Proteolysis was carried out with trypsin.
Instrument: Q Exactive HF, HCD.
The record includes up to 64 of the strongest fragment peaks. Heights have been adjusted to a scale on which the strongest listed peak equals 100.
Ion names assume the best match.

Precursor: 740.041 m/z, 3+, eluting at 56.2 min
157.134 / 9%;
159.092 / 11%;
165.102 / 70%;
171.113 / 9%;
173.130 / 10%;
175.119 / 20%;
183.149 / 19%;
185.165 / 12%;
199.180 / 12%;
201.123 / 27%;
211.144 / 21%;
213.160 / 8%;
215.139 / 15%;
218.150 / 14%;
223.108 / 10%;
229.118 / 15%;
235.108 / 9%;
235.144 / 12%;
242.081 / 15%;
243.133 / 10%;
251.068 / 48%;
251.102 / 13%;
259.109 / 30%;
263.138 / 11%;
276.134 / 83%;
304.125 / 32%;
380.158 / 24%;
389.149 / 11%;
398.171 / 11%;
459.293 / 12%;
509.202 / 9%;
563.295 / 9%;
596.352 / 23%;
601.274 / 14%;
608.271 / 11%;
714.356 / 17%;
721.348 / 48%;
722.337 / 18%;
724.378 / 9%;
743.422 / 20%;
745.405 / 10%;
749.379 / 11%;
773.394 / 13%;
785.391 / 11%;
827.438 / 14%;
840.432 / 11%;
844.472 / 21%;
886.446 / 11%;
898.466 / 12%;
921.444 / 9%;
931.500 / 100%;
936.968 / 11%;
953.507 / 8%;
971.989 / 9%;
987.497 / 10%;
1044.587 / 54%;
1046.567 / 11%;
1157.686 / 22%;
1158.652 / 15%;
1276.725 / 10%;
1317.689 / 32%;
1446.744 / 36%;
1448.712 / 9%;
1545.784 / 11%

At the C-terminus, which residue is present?
Lysine, K.

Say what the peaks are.
y8 (931.50), b2 (276.13), y9 (1044.59), y12 (1446.74), y11 (1317.69), b2-NH3 (259.11), y2-NH3 (201.12), int FSY-H2O (380.16), y5 (596.35), y10 (1157.69), y7 (844.47), y6 (743.42), int VE (229.12), y2 (218.15), y7-NH3 (827.44), int SY (251.10), y4 (459.29), y15(2+) (898.47), int YV-CO (235.14), int YV (263.14), int VEC(cam) (389.15), int FSY (398.17), int SY-CO (223.11), int FS (235.11), y16(2+) (971.99)

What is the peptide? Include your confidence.
FQFSYVEC(cam)LISTFHQLAK (confidence 99%)

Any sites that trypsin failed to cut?
Zero missed sites.

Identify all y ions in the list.
y2, y4, y5, y6, y7, y8, y9, y10, y11, y12, y15 and y16.

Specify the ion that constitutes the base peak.
What appears at m/z 931.500 is y8, namely the last 8 residues (STFHQLAK), charge 1+.

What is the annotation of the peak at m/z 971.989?
That's y16(2+) at m/z 971.989, in other words the last 16 residues (FSYVECLISTFHQLAK), charge 2+.